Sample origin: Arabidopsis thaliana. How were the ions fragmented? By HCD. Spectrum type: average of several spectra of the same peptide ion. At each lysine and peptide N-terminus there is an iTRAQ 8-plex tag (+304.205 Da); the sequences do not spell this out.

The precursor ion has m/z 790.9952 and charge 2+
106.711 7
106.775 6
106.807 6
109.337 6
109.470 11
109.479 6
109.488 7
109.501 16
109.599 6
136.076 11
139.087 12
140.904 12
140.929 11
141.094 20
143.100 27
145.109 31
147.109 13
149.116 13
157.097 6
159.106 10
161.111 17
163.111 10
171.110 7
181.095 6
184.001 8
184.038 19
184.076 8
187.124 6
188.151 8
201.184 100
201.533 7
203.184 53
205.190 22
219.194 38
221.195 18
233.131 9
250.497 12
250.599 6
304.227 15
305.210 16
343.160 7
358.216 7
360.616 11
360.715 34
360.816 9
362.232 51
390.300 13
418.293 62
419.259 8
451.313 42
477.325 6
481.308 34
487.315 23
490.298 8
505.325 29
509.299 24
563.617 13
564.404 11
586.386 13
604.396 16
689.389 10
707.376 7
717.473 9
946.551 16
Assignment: ISVLNDALK
How sure: 99%
Modifications: only the fixed ones; Elemental formula: C57[13C]14H125N17[15N]2O20; Calculated mass: 1579.9759 Da; Share of listed intensity explained: 24%; Bond coverage: 7 of 8; From protein: Small ribosomal subunit protein uS8z/uS8w (RPS15AA, P42798); Position in protein: 4-12; Protein's organism: Arabidopsis thaliana; Order taken from the database: N5-D6
Matched peaks: {"451.313": "y1", "564.404": "y2", "418.293": "b1", "505.325": "b2", "604.396": "b3", "717.473": "b4", "946.551": "b6", "487.315": "b2-H2O", "586.386": "b3-H2O", "390.300": "a1", "477.325": "a2", "343.160": "int(LND)", "305.210": "tag ion"}